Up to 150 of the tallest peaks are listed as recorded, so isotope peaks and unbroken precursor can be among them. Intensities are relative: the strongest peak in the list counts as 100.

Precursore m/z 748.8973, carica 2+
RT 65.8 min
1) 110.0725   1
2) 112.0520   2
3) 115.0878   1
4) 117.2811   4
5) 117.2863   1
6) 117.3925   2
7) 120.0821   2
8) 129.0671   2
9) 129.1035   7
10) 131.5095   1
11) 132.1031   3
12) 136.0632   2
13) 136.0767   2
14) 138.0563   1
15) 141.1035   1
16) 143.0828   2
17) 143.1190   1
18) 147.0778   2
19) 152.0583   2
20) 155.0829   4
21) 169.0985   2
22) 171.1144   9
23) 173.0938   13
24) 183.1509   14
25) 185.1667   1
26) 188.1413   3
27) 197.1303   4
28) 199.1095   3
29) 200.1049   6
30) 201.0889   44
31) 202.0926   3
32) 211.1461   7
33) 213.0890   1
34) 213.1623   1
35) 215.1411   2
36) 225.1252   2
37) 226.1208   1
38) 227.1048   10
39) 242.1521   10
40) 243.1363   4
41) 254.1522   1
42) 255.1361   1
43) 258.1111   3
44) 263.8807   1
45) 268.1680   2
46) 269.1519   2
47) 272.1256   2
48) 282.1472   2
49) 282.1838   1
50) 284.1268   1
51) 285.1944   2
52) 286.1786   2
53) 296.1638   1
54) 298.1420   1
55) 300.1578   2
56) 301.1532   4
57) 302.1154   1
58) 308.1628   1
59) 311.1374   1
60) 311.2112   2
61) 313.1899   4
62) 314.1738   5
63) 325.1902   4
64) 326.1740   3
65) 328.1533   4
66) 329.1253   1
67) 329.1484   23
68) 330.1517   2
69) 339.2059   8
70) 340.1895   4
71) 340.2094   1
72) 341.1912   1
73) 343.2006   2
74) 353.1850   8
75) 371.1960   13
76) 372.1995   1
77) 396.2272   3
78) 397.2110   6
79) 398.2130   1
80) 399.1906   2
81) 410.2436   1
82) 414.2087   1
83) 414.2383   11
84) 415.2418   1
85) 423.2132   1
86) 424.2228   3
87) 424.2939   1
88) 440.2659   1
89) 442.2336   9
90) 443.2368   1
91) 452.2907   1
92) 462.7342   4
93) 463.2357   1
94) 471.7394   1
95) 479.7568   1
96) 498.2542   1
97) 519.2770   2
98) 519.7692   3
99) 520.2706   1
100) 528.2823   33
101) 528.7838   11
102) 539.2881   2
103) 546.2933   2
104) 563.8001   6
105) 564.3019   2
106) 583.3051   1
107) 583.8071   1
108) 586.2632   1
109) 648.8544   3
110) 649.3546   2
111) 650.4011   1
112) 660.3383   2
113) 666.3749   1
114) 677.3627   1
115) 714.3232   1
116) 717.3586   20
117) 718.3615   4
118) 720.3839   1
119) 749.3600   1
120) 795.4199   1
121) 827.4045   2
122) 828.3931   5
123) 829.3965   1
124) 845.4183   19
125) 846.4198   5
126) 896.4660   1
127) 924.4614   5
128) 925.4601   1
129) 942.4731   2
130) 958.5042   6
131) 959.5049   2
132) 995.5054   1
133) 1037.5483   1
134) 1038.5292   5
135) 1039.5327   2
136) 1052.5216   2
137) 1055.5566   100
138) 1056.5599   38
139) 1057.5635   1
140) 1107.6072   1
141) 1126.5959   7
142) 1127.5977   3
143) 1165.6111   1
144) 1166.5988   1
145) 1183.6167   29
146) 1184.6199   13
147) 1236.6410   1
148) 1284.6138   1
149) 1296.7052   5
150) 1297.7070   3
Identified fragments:
internal GA	129.0671
y1	132.1031
internal AP-28	141.1035
internal IG-28	143.1190
internal AP	169.0985
internal IG	171.1144
a2	173.0938
internal PI-28	183.1509
b2	201.0889
b2 13C	202.0926
internal PI	211.1461
internal GAP	226.1208
internal IQ	242.1521
y2-18	243.1363
internal EIG-18	282.1472
internal API	282.1838
a3	286.1786
b3-18	296.1638
internal EIG	300.1578
b3	314.1738
internal PIQ	339.2059
internal PIQ 13C	340.2094
a4	343.2006
b4-18	353.1850
b4	371.1960
b4 13C	372.1995
internal PIQG	396.2272
internal APIQ	410.2436
y7-18(2+)	414.2087
a5	414.2383
a5 13C	415.2418
y7(2+)	423.2132
b5-18	424.2228
b5	442.2336
b5 13C	443.2368
y8(2+)	479.7568
y9-18(2+)	519.2770
y9-17(2+)	519.7692
y9-17(2+) 13C	520.2706
y9(2+)	528.2823
y9(2+) 13C	528.7838
b6	539.2881
y4	546.2933
y10(2+)	563.8001
y10(2+) 13C	564.3019
y11-18(2+)	583.3051
y11-18(2+) 13C	583.8071
y12(2+)	648.8544
y12(2+) 13C	649.3546
y5	660.3383
internal PIQGNR	666.3749
y6	717.3586
y6 13C	718.3615
y7-18	827.4045
y7-17	828.3931
y7-17 13C	829.3965
y7	845.4183
y7 13C	846.4198
y8	958.5042
y8 13C	959.5049
y9-18	1037.5483
y9-17	1038.5292
y9-17 13C	1039.5327
y9	1055.5566
y9 13C	1056.5599
y9 13C2	1057.5635
b11	1107.6072
y10	1126.5959
y10 13C	1127.5977
y11-18	1165.6111
y11-17	1166.5988
y11	1183.6167
y11 13C	1184.6199
b12	1236.6410
y12	1296.7052
y12 13C	1297.7070
Peptide call: AEIGAPIQGNREEL (99%)
Mods: none | Elemental formula: C63H105N19O23 | Mass error: +11.3 ppm | Intensity explained: 76% | Backbone bonds with an ion: 12 of 13 | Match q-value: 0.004 | Source protein: Splicing factor 3B subunit 2 (SF3B2, Q13435) | Location: 37-50 | Organism: Homo sapiens | Neutral mass: 1495.780 Da | Stretches of unproven order: A1-E2

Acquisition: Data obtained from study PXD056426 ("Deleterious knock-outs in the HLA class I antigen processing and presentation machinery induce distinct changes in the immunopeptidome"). The sample material stems from Homo sapiens. The sample: strain: HAP1; material: cultured cells; extract: HLA class I immunopeptides (W6/32 immunoprecipitation). These are peptides measured without any protease digest. Fragmentation was carried out by HCD, with Q Exactive HF as the instrument.